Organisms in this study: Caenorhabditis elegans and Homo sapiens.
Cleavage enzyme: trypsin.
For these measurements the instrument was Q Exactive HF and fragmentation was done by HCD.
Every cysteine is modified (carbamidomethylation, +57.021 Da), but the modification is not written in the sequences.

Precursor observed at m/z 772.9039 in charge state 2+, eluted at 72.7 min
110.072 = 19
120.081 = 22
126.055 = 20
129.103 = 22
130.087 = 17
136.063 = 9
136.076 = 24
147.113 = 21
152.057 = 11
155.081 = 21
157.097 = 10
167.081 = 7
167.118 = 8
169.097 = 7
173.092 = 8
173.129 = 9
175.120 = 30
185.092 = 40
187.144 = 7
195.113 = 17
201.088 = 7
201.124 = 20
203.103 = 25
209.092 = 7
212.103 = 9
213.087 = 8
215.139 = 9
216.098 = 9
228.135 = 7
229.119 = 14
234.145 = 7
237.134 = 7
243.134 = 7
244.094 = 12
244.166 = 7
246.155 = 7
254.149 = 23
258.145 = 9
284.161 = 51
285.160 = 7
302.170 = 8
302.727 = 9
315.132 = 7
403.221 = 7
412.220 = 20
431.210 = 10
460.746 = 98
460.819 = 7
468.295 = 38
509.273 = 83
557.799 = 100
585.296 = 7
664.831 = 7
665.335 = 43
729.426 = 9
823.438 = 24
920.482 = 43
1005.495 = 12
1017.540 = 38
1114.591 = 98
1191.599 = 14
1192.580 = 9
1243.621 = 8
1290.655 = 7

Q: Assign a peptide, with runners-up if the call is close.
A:
1) TTVEPPPPEEPPVR	0.99

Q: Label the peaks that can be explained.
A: 167.12 is int. PP-CO; 173.13 is int. TV-CO; 175.12 is y1; 185.09 is b2-H2O; 195.11 is int. PP; 201.12 is int. TV; 203.10 is b2; 229.12 is int. VE; 284.16 is b3-H2O; 302.17 is b3; 403.22 is a4; 412.22 is y7(2+); 431.21 is b4; 460.75 is y8(2+); 468.30 is y4; 509.27 is y9(2+); 557.80 is y10(2+); 823.44 is y7; 920.48 is y8; 1017.54 is y9; 1114.59 is y10; 1243.62 is y11

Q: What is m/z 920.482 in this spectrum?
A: m/z 920.482 represents y8, namely the last 8 residues (PPEEPPVR), charge 1+.

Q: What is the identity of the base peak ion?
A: The signal at m/z 557.799 corresponds to y10(2+), namely the last 10 residues (PPPPEEPPVR), charge 2+.